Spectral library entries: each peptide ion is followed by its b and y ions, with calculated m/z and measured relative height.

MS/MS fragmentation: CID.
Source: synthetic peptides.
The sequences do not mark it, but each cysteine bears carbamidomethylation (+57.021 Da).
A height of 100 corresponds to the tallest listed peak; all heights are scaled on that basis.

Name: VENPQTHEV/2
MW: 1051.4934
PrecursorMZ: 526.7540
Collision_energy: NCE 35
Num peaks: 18
229.118 58 b2
343.161 34 b3
355.677 3 y6(2+)
384.188 7 y3
403.693 10 b7(2+)
412.698 46 y7(2+)
440.214 2 b4
468.215 40 b8(2+)
477.220 27 y8(2+)
485.235 7 y4
568.273 3 b5
613.294 3 y5
669.320 4 b6
710.347 74 y6
806.379 7 b7
824.390 100 y7
935.422 3 b8
953.432 4 y8

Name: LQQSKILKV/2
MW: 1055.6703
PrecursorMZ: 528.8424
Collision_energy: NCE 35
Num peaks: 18
242.150 53 b2
246.181 26 y2
344.242 7 y6(2+)
349.713 1 b6(2+)
359.265 12 y3
370.208 10 b3
406.255 2 b7(2+)
408.271 4 y7(2+)
457.241 6 b4
470.303 62 b8(2+)
472.349 29 y4
585.336 9 b5
600.444 8 y5
687.476 25 y6
698.420 66 b6
811.504 100 b7
815.535 81 y7
939.599 3 b8

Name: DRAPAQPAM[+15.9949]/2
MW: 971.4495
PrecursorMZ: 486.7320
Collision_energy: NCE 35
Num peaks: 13
166.053 9 y1
237.090 1 y2
272.135 3 b2
334.143 98 y3
343.172 6 b3
368.690 2 b7(2+)
404.209 5 b8(2+)
462.202 6 y4
511.262 7 b5
630.292 5 y6
639.321 100 b6
701.329 4 y7
807.411 21 b8